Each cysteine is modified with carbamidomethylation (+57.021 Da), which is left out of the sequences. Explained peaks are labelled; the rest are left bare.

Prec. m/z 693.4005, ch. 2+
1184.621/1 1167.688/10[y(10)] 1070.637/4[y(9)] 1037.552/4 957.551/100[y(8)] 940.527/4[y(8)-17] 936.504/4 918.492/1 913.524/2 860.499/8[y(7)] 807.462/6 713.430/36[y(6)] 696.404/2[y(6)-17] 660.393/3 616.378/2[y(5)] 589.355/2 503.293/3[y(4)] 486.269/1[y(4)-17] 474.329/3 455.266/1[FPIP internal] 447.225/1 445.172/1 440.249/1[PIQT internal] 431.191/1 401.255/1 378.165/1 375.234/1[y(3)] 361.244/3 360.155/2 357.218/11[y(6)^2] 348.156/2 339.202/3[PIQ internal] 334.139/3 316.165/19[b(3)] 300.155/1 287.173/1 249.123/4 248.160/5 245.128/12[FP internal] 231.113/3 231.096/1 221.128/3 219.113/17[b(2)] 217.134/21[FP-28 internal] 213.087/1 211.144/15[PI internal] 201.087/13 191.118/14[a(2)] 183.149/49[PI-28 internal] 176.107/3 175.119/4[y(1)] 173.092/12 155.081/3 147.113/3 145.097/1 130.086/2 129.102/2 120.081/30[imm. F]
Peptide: AFPIPFPIQTVR (confidence 0.99)
PTMs: none; Monoisotopic mass: 1384.7867 Da; Precursor mass error: -0.2 ppm; Share of listed intensity explained: 78%; Measured neutral mass: 1384.786 Da; Order taken from the database: A1-F2, T10-V11

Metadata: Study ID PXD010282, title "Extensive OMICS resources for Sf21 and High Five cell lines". The study's record names Spodoptera frugiperda and Trichoplusia ni. Sample details: strain: Sf21; material: cells; extract: tryptic peptides, high pH reversed-phase prefractionated; method: MaxQuant Andromeda peak list, HCD FTMS. Proteins were cut into peptides with trypsin. Multiply charged fragments may be listed at their singly charged m/z, since the data were charge-deconvoluted.